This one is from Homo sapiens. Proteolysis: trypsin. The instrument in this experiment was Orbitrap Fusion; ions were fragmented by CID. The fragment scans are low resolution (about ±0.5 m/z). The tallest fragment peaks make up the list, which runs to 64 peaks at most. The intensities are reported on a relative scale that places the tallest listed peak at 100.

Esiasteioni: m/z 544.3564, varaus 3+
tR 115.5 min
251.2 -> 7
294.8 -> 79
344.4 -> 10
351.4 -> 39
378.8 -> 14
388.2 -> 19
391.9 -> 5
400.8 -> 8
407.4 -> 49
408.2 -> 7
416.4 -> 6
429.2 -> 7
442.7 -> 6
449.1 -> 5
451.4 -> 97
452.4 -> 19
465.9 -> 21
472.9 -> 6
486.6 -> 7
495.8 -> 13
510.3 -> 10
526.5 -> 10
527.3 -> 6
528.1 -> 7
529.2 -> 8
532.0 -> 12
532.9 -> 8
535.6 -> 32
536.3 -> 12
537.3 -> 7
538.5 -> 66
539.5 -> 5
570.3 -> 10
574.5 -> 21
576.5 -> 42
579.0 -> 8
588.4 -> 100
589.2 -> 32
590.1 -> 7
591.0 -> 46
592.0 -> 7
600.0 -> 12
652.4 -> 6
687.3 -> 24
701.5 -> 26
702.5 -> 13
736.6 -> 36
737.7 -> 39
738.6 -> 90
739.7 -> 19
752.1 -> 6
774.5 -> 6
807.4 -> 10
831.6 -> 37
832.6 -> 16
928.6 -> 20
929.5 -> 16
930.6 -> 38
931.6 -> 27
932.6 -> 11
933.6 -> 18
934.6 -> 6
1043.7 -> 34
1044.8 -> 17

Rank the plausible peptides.
[+304.2071]-GLVLSGVLHK[+304.2071]
Assignment confidence: very high, 99%

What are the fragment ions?
mz,ion
294.8,y2++
344.4,b4++
351.4,y3++
378.8,b5-H2O++
388.2,b5++
400.8,y4++
407.4,b6-H2O++
416.4,b6++
429.2,y5++
451.4,y1
452.4,y1 M+1
465.9,b7++
472.9,y6++
538.5,precursor-H2O+++
574.5,b3
579.0,y8++
588.4,y2
589.2,y2 M+1
591.0,b9++
701.5,y3
702.5,y3 M+1
774.5,b5
831.6,b6
832.6,b6 M+1
930.6,b7
931.6,b7 M+1
1043.7,b8
1044.8,b8 M+1

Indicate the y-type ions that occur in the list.
y1, y2, y3, y4, y5, y6 and y8.

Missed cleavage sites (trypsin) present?
The peptide contains none.

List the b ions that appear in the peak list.
b3, b4, b5, b6, b7, b8 and b9.

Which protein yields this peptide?
Serpin B3 (SERPINB3, P29508), residues 322 to 331.